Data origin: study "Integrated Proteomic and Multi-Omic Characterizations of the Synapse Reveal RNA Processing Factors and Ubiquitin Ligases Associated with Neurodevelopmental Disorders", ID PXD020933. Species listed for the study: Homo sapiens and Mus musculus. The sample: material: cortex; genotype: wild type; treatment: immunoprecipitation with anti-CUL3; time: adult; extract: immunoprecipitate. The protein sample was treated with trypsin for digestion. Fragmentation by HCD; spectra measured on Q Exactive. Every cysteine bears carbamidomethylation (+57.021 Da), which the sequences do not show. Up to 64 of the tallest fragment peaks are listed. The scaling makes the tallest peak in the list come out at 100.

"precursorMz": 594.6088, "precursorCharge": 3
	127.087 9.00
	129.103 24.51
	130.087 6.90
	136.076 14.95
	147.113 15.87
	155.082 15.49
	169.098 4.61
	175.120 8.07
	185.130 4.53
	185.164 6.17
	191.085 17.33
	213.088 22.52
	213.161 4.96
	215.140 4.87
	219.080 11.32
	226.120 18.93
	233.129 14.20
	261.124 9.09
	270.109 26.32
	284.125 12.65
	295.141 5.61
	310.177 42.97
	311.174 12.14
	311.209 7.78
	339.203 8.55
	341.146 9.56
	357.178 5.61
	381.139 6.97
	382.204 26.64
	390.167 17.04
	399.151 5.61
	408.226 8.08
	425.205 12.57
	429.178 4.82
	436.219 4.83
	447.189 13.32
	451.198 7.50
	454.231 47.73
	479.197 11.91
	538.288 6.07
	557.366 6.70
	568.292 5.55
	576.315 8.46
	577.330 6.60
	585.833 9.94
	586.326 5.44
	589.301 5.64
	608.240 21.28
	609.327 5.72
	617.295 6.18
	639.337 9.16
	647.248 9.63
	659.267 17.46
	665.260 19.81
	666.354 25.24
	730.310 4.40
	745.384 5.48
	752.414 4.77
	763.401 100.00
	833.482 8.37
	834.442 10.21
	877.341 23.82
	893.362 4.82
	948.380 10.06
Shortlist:
1) M[Oxidation]APYQ[Deamidated]GPDAAPGALDYK (98%)
Mass error: +3.8 ppm
Intensity explained: 80%
From protein: Alpha-actinin-4 (Actn4, P57780)
Residues: 884-900
Organism: Mus musculus
Measured neutral mass: 1780.805 Da
Stretches of unproven order: M1-A2, P3-Y4, P7-D8
Peak annotations: y7 (763.401), int PGALD (454.231), y2 (310.177), y7 2+ (382.204), int GPD (270.109), y6 (666.354), y1-H2O (129.103), b8 (877.341), int PD (213.088), b5 (608.240), b6 (665.260), int APG (226.120), int PYQ[Deamidated]GPD (659.267), a2 (191.085), int PYQ[Deamidated] (390.167), y1 (147.113), b2-CH4SO (155.082), imm Y (136.076), int PY-CO (233.129), int PYQ[Deamidated]G (447.189), int Q[Deamidated]GP (284.125), y3 (425.205), b4 (479.197), b2 (219.080), y8 (834.442), b9 (948.380), b6-H2O (647.248), int GPDA (341.146), int PY (261.124), int PGAL (339.203), y1-NH3 (130.087), int PGALDY (617.295), y4 (538.288), y5 (609.327), int Q[Deamidated]GPD (399.151), int GALD (357.178), y7-H2O (745.384), int AP (169.098), int AL (185.130)